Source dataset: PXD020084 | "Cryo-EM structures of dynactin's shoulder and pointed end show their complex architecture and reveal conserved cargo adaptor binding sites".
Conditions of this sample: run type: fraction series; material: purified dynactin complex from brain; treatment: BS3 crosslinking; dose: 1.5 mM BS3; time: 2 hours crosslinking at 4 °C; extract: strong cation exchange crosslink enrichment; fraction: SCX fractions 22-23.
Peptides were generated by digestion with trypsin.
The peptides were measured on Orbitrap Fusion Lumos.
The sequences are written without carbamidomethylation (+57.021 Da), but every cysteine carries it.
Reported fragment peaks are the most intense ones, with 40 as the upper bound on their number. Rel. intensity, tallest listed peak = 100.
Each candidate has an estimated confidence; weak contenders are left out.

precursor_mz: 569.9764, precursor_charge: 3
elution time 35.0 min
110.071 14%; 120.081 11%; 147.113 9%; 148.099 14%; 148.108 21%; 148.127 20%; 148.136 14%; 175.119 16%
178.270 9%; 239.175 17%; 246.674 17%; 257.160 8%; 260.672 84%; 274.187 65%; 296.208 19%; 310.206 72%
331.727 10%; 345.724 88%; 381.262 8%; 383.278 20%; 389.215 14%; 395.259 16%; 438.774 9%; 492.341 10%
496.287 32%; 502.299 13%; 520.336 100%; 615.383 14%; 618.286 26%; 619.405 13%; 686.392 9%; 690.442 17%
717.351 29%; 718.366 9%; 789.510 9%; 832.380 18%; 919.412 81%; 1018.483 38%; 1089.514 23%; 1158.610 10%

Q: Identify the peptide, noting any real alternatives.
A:
* RLLHVAVSDVNDDVR (prob. 0.99)

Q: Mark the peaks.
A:
110.071,immonium H
175.119,y(1)
257.160,y(2)-NH3
260.672,b(4)^2
274.187,y(2)
310.206,b(5)^2
345.724,b(6)^2
383.278,b(3)
389.215,y(3)
395.259,b(7)^2
438.774,b(8)^2
492.341,a(4)
496.287,b(9)^2
520.336,b(4)
618.286,y(5)
619.405,b(5)
690.442,b(6)
717.351,y(6)
789.510,b(7)
832.380,y(7)
919.412,y(8)
1018.483,y(9)
1089.514,y(10)